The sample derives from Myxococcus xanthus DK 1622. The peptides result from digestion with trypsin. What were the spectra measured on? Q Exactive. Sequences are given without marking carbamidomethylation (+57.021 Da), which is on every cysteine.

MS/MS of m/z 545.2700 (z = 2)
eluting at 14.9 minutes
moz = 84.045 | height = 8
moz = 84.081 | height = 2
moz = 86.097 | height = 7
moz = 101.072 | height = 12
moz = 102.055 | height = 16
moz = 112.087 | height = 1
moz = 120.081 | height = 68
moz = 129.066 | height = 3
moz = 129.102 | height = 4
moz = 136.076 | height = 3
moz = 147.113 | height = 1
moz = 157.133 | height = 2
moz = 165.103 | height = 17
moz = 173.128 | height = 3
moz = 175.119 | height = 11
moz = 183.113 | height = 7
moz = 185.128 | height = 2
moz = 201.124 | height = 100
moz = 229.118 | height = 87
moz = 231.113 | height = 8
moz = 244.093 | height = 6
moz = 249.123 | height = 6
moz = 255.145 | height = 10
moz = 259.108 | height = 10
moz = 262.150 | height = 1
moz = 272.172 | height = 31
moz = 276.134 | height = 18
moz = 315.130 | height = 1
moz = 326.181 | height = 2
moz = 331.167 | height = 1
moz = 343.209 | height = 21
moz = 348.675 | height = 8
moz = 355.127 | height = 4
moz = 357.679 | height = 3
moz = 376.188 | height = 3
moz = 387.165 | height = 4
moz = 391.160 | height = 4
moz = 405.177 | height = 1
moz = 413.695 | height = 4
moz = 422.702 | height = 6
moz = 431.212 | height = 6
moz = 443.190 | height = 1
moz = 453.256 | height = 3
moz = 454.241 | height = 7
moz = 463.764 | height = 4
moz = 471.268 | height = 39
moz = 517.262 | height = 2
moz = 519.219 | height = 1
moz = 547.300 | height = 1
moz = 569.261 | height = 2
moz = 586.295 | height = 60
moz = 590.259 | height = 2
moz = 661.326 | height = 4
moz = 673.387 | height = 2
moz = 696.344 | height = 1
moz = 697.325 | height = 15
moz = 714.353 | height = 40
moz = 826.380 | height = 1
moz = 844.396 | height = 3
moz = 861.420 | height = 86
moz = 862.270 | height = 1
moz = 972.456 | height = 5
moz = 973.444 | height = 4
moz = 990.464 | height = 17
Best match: VEFQDQAPR
Reliability: high, 99%
PTMs: none
Calculated monoisotopic mass: 1088.5251 Da
Explained intensity: 87%
Backbone bonds with an ion: 8 of 8
Observed mass: 1088.525 Da
Assigned peaks:
moz = 84.045 | height = 8 | id = immonium E-H2O
moz = 84.081 | height = 2 | id = ?
moz = 86.097 | height = 7 | id = ?
moz = 101.072 | height = 12 | id = immonium Q
moz = 102.055 | height = 16 | id = immonium E
moz = 112.087 | height = 1 | id = immonium R-NH3
moz = 120.081 | height = 68 | id = immonium F
moz = 129.066 | height = 3 | id = ?
moz = 129.102 | height = 4 | id = ?
moz = 136.076 | height = 3 | id = ?
moz = 147.113 | height = 1 | id = ?
moz = 157.133 | height = 2 | id = ?
moz = 165.103 | height = 17 | id = ?
moz = 173.128 | height = 3 | id = ?
moz = 175.119 | height = 11 | id = y1
moz = 183.113 | height = 7 | id = ?
moz = 185.128 | height = 2 | id = ?
moz = 201.124 | height = 100 | id = a2
moz = 229.118 | height = 87 | id = b2
moz = 231.113 | height = 8 | id = ?
moz = 244.093 | height = 6 | id = int. QD
moz = 249.123 | height = 6 | id = ?
moz = 255.145 | height = 10 | id = y2-NH3
moz = 259.108 | height = 10 | id = ?
moz = 262.150 | height = 1 | id = ?
moz = 272.172 | height = 31 | id = y2
moz = 276.134 | height = 18 | id = int. FQ
moz = 315.130 | height = 1 | id = int. DQA
moz = 326.181 | height = 2 | id = y3-NH3
moz = 331.167 | height = 1 | id = ?
moz = 343.209 | height = 21 | id = y3
moz = 348.675 | height = 8 | id = y6-H2O++
moz = 355.127 | height = 4 | id = ?
moz = 357.679 | height = 3 | id = y6++
moz = 376.188 | height = 3 | id = b3
moz = 387.165 | height = 4 | id = int. EFQ-H2O
moz = 391.160 | height = 4 | id = int. FQD
moz = 405.177 | height = 1 | id = int. EFQ
moz = 413.695 | height = 4 | id = ?
moz = 422.702 | height = 6 | id = y7-NH3++
moz = 431.212 | height = 6 | id = y7++
moz = 443.190 | height = 1 | id = int. QDQA
moz = 453.256 | height = 3 | id = y4-H2O
moz = 454.241 | height = 7 | id = y4-NH3
moz = 463.764 | height = 4 | id = ?
moz = 471.268 | height = 39 | id = y4
moz = 517.262 | height = 2 | id = ?
moz = 519.219 | height = 1 | id = int. FQDQ
moz = 547.300 | height = 1 | id = ?
moz = 569.261 | height = 2 | id = ?
moz = 586.295 | height = 60 | id = y5
moz = 590.259 | height = 2 | id = ?
moz = 661.326 | height = 4 | id = ?
moz = 673.387 | height = 2 | id = ?
moz = 696.344 | height = 1 | id = y6-H2O
moz = 697.325 | height = 15 | id = y6-NH3
moz = 714.353 | height = 40 | id = y6
moz = 826.380 | height = 1 | id = ?
moz = 844.396 | height = 3 | id = y7-NH3
moz = 861.420 | height = 86 | id = y7
moz = 862.270 | height = 1 | id = ?
moz = 972.456 | height = 5 | id = y8-H2O
moz = 973.444 | height = 4 | id = y8-NH3
moz = 990.464 | height = 17 | id = y8